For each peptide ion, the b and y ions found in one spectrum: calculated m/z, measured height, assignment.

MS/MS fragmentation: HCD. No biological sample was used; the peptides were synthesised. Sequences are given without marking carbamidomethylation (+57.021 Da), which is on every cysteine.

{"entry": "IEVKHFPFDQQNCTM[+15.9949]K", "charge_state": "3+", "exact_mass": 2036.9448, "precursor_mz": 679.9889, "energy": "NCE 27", "peaks": [[243.134, 100, "b2"], [557.290, 89, "b9++"], [754.425, 75, "b6"], [642.771, 63, "y10++"], [669.269, 55, "y5"], [898.416, 53, "y14++"], [797.328, 36, "y6"], [1040.414, 35, "y8"], [925.387, 32, "y7"], [962.938, 30, "y15++"], [716.305, 30, "y11++"], [1284.535, 21, "y10"], [621.319, 20, "b10++"], [147.113, 20, "y1"], [848.882, 19, "y13++"], [555.227, 19, "y4"], [294.148, 19, "y2"], [685.349, 19, "b11++"], [499.777, 18, "b8++"], [784.835, 17, "y12++"], [395.196, 16, "y3"], [742.370, 13, "b12++"], [1113.573, 13, "b9"], [342.202, 12, "b3"], [607.356, 11, "b5"], [1187.482, 9, "y9"], [463.197, 9, "y7++"], [998.546, 9, "b8"], [426.242, 8, "b7++"], [946.427, 6, "b15++"], [377.716, 6, "b6++"], [1431.603, 4, "y11"], [1241.631, 4, "b10"], [872.909, 4, "b14++"], [399.168, 4, "y6++"], [822.385, 3, "b13++"], [470.297, 3, "b4"], [520.710, 3, "y8++"], [1369.690, 2, "b11"]]}

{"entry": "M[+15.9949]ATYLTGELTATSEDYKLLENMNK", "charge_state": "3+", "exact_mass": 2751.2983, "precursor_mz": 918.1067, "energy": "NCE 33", "peaks": [[219.080, 100, "b2"], [320.127, 31, "b3"], [261.156, 25, "y2"], [506.239, 22, "y4"], [861.450, 22, "y7"], [635.282, 20, "y5"], [748.366, 20, "y6"], [1584.757, 19, "y13"], [1483.710, 18, "y12"], [147.113, 17, "y1"], [1079.023, 17, "y19++"], [1152.608, 15, "y9"], [1135.565, 15, "y20++"], [1028.499, 14, "y18++"], [392.196, 13, "y3"], [1267.620, 12, "y22++"], [1267.635, 12, "y10"], [989.545, 12, "y8"], [1396.678, 11, "y11"], [1655.795, 10, "y14"], [935.467, 9, "y16++"], [878.925, 8, "y15++"], [1756.842, 8, "y15"], [483.191, 7, "b4"], [318.145, 7, "y5++"], [596.275, 6, "b5"], [742.359, 5, "y12++"], [792.882, 5, "y13++"]]}

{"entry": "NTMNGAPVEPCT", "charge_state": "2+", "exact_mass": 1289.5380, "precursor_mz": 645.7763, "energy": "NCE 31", "peaks": [[377.149, 100, "y3"], [280.096, 28, "y2"], [702.313, 19, "y6"], [216.098, 10, "b2"], [589.240, 10, "b6"], [506.192, 4, "y4"], [914.404, 3, "b9"], [461.181, 3, "b4"], [518.203, 3, "b5"], [120.066, 2, "y1"], [347.138, 2, "b3"]]}

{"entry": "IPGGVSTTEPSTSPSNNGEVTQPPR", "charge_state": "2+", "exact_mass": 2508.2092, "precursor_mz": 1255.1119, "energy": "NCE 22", "peaks": [[369.224, 100, "y3"], [842.425, 91, "b9"], [1667.798, 77, "y16"], [1295.634, 43, "y12"], [1198.570, 38, "y24++"], [1198.581, 38, "y11"], [1150.043, 24, "y23++"], [1214.590, 22, "b13"], [1382.666, 17, "y13"], [424.255, 13, "b5"], [598.331, 12, "y5"], [1127.558, 11, "b12"], [713.383, 10, "b8"], [697.399, 9, "y6"], [497.283, 8, "y4"], [1043.488, 8, "y20++"], [1483.714, 6, "y14"], [834.403, 6, "y16++"], [883.463, 6, "y8"], [1796.841, 6, "y17"], [612.335, 6, "b7"], [511.287, 5, "b6"], [1026.510, 5, "b11"], [997.506, 5, "y9"], [1812.825, 4, "b19"], [1897.889, 4, "y18"], [1911.893, 3, "b20"], [272.172, 3, "y2"], [1121.533, 3, "y22++"], [1512.718, 3, "b16"], [1998.936, 3, "y19"], [939.478, 2, "b10"], [999.972, 2, "y19++"], [211.144, 2, "b2"], [1626.761, 2, "b17"], [175.119, 2, "y1"], [1111.549, 2, "y10"], [1570.746, 2, "y15"], [1398.675, 2, "b15"]]}

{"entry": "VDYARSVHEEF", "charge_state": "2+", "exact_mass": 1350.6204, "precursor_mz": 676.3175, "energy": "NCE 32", "peaks": [[529.257, 100, "b9++"], [791.405, 94, "b7"], [464.735, 93, "b8++"], [593.778, 81, "b10++"], [928.464, 67, "b8"], [166.086, 35, "y1"], [569.270, 25, "y9++"], [561.230, 22, "y4"], [1252.559, 19, "y10"], [1057.506, 18, "b9"], [1137.532, 17, "y9"], [626.783, 16, "y10++"], [215.103, 15, "b2"], [974.469, 14, "y8"], [692.336, 14, "b6"], [605.304, 9, "b5"], [903.432, 6, "y7"], [424.171, 5, "y3"], [295.129, 4, "y2"]]}

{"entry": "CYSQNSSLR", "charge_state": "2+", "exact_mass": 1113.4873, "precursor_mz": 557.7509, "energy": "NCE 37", "peaks": [[791.401, 100, "y7"], [576.310, 26, "y5"], [704.369, 18, "y6"], [175.119, 14, "y1"], [462.267, 12, "y4"], [954.464, 12, "y8"], [324.101, 10, "b2"], [411.133, 9, "b3"], [375.235, 6, "y3"], [288.203, 4, "y2"]]}

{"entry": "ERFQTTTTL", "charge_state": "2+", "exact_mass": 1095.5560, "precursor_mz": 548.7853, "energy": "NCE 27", "peaks": [[233.150, 100, "y2"], [864.421, 96, "b7"], [763.373, 58, "b6"], [965.469, 53, "b8"], [132.102, 37, "y1"], [662.326, 29, "b5"], [561.278, 23, "b4"], [334.197, 11, "y3"], [382.190, 4, "b6++"], [331.666, 3, "b5++"], [435.245, 2, "y4"], [536.293, 2, "y5"], [433.219, 2, "b3"], [432.714, 2, "b7++"], [483.238, 2, "b8++"]]}

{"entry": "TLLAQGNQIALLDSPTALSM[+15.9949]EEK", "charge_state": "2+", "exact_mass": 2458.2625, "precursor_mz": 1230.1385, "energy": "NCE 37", "peaks": [[215.139, 100, "b2"], [328.223, 55, "b3"], [639.265, 46, "y5"], [399.260, 20, "b4"], [552.233, 20, "y4"], [1021.487, 18, "y9"], [698.383, 17, "b7"], [752.349, 16, "y6"], [276.155, 15, "y2"], [823.387, 15, "y7"], [1108.519, 14, "y10"], [826.442, 12, "b8"], [405.198, 10, "y3"], [527.319, 8, "b5"], [1223.546, 8, "y11"], [584.340, 7, "b6"], [1336.630, 7, "y12"], [147.113, 6, "y1"], [1520.751, 5, "y14"], [1449.714, 5, "y13"], [924.434, 4, "y8"], [1633.835, 2, "y15"], [1010.563, 2, "b10"]]}

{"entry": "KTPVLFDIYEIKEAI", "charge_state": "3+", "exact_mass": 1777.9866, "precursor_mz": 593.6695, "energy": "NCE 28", "peaks": [[801.451, 100, "b7"], [865.467, 56, "y7"], [914.535, 54, "b8"], [702.403, 50, "y6"], [573.361, 46, "y5"], [460.277, 31, "y4"], [539.355, 25, "b5"], [132.102, 24, "y1"], [433.237, 22, "y7++"], [824.453, 15, "b14++"], [788.935, 14, "b13++"], [426.271, 10, "b4"], [230.150, 9, "b2"], [686.424, 8, "b6"], [1077.598, 7, "b9"], [203.139, 7, "y2"], [401.229, 7, "b7++"], [1206.641, 6, "b10"], [1093.578, 5, "y9"], [343.715, 4, "b6++"], [1319.725, 4, "b11"], [978.551, 4, "y8"], [332.182, 3, "y3"], [457.771, 3, "b8++"], [489.779, 2, "y8++"], [775.429, 2, "y13++"], [287.184, 2, "y5++"], [724.413, 2, "b12++"], [603.824, 1, "b10++"], [270.181, 1, "b5++"], [351.705, 1, "y6++"], [327.203, 1, "b3"]]}

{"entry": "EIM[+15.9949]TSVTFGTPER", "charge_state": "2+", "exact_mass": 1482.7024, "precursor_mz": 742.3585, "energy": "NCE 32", "peaks": [[807.400, 100, "y7"], [1094.548, 54, "y10"], [993.500, 48, "y9"], [906.468, 48, "y8"], [559.283, 40, "y5"], [706.352, 40, "y6"], [401.214, 37, "y3"], [390.169, 12, "b3"], [175.119, 11, "y1"], [1241.583, 9, "y11"], [243.134, 8, "b2"], [502.262, 8, "y4"], [491.217, 2, "b4"], [621.295, 2, "y11++"], [304.162, 1, "y2"], [578.249, 1, "b5"], [778.365, 1, "b7"], [404.203, 1, "y7++"], [677.317, 1, "b6"]]}

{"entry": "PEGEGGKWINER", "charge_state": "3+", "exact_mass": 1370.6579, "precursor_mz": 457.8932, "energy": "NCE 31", "peaks": [[573.289, 100, "y10++"], [531.289, 98, "y4"], [717.368, 90, "y5"], [637.810, 80, "y11++"], [418.204, 71, "y3"], [227.103, 40, "b2"], [480.257, 35, "y8++"], [175.119, 22, "y1"], [655.305, 19, "b7"], [284.124, 15, "b3"], [413.167, 12, "b4"], [959.506, 11, "y8"], [421.196, 10, "b8++"], [423.235, 8, "y6++"], [304.162, 8, "y2"], [544.778, 8, "y9++"], [359.188, 7, "y5++"], [451.746, 7, "y7++"], [527.210, 5, "b6"], [845.463, 5, "y6"], [902.484, 4, "y7"], [477.738, 4, "b9++"], [841.384, 2, "b8"], [470.188, 2, "b5"], [328.156, 1, "b7++"]]}

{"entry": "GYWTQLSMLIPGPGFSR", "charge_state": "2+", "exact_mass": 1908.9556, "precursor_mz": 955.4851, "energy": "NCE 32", "peaks": [[717.368, 100, "y7"], [1161.609, 26, "y11"], [830.452, 19, "y8"], [1274.693, 13, "y12"], [943.536, 13, "y9"], [1074.576, 10, "y10"], [1402.751, 5, "y13"], [407.171, 4, "b3"], [620.315, 4, "y6"], [1503.799, 4, "y14"], [749.362, 4, "b6"], [563.294, 4, "y5"], [508.219, 4, "b4"], [1080.518, 3, "b9"], [175.119, 2, "y1"], [262.151, 2, "y2"], [836.394, 2, "b7"], [967.434, 2, "b8"], [636.278, 2, "b5"], [221.092, 1, "b2"], [1193.602, 1, "b10"], [409.219, 1, "y3"]]}

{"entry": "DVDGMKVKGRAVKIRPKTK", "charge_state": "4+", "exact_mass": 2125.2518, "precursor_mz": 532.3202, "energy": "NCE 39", "peaks": [[740.994, 100, "y13++"], [147.113, 91, "y1"], [638.059, 74, "y17+++"], [691.459, 52, "y12++"], [805.041, 37, "y14++"], [627.412, 37, "y11++"], [599.717, 36, "y16+++"], [215.103, 35, "b2"], [537.030, 32, "y14+++"], [627.040, 16, "b17+++"], [494.331, 16, "y13+++"], [248.160, 12, "y2"], [870.588, 11, "y7"], [742.493, 9, "y6"], [126.090, 7, "y3+++"], [387.151, 6, "b4"], [330.130, 5, "b3"]]}